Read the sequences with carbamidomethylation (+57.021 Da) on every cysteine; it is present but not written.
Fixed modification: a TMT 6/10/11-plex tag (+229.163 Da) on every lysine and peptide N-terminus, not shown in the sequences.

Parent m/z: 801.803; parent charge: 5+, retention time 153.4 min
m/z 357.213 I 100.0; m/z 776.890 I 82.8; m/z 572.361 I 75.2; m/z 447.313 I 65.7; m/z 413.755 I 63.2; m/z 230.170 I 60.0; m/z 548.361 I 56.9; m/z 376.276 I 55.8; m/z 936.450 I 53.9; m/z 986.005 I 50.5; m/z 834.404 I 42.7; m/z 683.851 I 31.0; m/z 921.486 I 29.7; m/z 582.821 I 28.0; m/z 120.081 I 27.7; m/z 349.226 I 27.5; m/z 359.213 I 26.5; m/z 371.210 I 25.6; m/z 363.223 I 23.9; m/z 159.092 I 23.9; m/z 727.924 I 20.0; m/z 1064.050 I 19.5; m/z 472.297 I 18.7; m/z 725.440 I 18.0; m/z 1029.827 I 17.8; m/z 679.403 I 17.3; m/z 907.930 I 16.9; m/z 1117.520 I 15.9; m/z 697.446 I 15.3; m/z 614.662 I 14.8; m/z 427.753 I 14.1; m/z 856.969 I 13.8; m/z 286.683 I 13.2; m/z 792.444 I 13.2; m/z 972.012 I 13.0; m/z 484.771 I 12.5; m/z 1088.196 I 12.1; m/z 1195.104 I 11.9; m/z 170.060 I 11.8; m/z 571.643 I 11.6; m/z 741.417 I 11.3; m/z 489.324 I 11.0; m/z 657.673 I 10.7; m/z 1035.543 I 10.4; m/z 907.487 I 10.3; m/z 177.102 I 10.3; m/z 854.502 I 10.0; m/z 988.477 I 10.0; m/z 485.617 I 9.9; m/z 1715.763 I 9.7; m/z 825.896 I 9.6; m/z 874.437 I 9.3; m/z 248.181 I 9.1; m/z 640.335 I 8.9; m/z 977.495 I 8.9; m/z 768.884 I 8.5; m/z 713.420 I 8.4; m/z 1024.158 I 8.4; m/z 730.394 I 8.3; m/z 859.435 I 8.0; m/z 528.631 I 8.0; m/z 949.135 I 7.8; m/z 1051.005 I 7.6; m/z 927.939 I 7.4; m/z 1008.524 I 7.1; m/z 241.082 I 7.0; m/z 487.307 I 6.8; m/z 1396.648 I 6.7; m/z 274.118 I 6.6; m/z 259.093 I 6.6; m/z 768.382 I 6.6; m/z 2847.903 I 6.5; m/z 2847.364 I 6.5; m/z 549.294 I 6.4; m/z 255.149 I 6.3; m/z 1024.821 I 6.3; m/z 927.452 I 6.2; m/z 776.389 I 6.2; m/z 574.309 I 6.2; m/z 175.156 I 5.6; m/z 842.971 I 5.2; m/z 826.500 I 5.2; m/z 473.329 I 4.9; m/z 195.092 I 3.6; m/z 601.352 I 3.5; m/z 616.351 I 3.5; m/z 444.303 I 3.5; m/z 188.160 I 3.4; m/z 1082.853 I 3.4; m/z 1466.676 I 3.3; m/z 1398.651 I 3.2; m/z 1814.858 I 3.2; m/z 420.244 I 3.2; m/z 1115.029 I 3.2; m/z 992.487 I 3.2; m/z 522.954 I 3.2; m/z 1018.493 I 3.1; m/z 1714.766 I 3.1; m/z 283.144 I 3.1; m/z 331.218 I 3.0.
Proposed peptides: {"ELM[Oxidation]WLNEKEEEEVGFDWSDRNTNMTAK": 0.90}
Chemical formula: C166[13C]12H273N40[15N]3O57S2
Explained intensity: 44%
Backbone bonds with an ion: 15 of 26
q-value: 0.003
Protein: Plectin (PLEC, Q15149)
Species: Homo sapiens
Stretches of unproven order: M3-L5, N6-E10, E11-V13, R20-N23
Peak labels: 120.081 imm(F); 159.092 imm(W); 230.170 cleaved tag; 331.218 a1; 359.213 b1; 376.276 y1; 444.303 a2; 447.313 y2; 472.297 b2; 548.361 y3; 574.309 y8-NH3²⁺; 582.821 y8²⁺; 601.352 internal-NEK; 616.351 internal-EKE; 640.335 y9²⁺; 679.403 y4; 683.851 y10²⁺; 730.394 internal-NEKE; 741.417 b4-CH4SO; 768.382 y11-NH3²⁺; 768.884 y11-NH3²⁺ M+1; 776.890 y11²⁺; 825.896 y12-NH3²⁺; 834.404 y12²⁺; 854.502 b5-CH4SO; 907.930 y13²⁺; 927.452 y14-H2O²⁺; 927.939 y14-NH3²⁺; 936.450 y14²⁺; 1029.827 y22³⁺; 1115.029 y17²⁺; 1814.858 y13

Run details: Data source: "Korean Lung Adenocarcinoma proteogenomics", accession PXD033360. The sample analysed here came from Homo sapiens. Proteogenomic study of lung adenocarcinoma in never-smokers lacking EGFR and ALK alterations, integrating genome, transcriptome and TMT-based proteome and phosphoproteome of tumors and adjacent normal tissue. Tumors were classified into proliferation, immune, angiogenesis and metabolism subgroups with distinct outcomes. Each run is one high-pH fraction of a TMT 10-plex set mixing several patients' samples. Enzyme used for proteolysis: trypsin. The peptide ions were fragmented by HCD; the mass spectrometer was Q Exactive.